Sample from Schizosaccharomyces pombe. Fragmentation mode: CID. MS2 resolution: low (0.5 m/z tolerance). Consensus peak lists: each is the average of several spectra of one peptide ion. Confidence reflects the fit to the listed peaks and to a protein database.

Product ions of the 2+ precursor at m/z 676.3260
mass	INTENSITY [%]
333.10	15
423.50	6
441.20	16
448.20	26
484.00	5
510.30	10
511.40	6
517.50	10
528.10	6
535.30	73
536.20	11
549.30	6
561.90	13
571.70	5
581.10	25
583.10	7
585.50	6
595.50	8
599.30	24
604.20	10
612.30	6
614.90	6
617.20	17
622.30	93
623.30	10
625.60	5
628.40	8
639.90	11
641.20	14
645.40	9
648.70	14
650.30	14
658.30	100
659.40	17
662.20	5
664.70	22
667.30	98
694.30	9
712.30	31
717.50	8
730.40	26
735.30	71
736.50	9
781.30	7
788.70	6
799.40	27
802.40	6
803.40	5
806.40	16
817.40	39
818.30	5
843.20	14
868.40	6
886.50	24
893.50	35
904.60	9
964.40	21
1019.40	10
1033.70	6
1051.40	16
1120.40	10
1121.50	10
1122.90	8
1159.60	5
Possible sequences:
#1 SAAASASALSSDTGR (99%)
Elemental formula: C52H90N18O24
Intensity explained: 64%
Bond coverage: 11 of 14
Fragment assignments:
333.10	y3
441.20	b6-H2O
448.20	y4
528.10	b7-H2O
535.30	y5
536.20	y5 13C
561.90	y12^2
599.30	b8-H2O
604.20	y6-H2O
617.20	b8
622.30	y6
623.30	y6 13C
667.30	precursor-H2O^2
712.30	b9-H2O
730.40	b9
735.30	y7
799.40	b10-H2O
806.40	y8
817.40	b10
818.30	b10 13C
886.50	b11-H2O
893.50	y9
904.60	b11
964.40	y10
1019.40	b12
1051.40	y11
1120.40	b13
1159.60	b14-H2O